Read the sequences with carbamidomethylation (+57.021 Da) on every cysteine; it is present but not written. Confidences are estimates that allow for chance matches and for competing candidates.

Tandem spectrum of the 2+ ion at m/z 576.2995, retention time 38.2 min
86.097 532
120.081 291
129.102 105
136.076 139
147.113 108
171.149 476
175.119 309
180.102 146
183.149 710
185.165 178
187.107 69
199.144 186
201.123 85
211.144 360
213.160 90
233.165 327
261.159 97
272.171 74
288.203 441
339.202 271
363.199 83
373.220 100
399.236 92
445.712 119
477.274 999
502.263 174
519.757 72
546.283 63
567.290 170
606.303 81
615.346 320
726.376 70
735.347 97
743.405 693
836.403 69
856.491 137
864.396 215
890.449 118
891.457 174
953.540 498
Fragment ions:
* 86.097 = Imm-L/I
* 175.119 = y1
* 185.165 = a2
* 213.160 = b2
* 288.203 = y2
* 399.236 = y3-18
* 519.757 = y8^2
* 546.283 = y4
* 567.290 = p-18^2
* 735.347 = b6
* 836.403 = a7
* 864.396 = b7
Leading candidate: IVELEEELR plus a sodium ion in place of a proton (+21.982 Da), site not determined
Reliability: good, 90%
Other candidates: none
Protein match: Tropomyosin (PSYICH_LOCUS13789, A0A9P0GLQ4)
Taxon: Psylliodes chrysocephalus
Precursor neutral mass: 1150.584 Da

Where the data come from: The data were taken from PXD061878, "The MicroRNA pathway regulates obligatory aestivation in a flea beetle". The specimen is from Psylliodes chrysocephalus. Recorded for this sample: material: whole body, adult females (pool of 4). Cleaved with trypsin. Mass spectrometer Q Exactive, fragmentation HCD.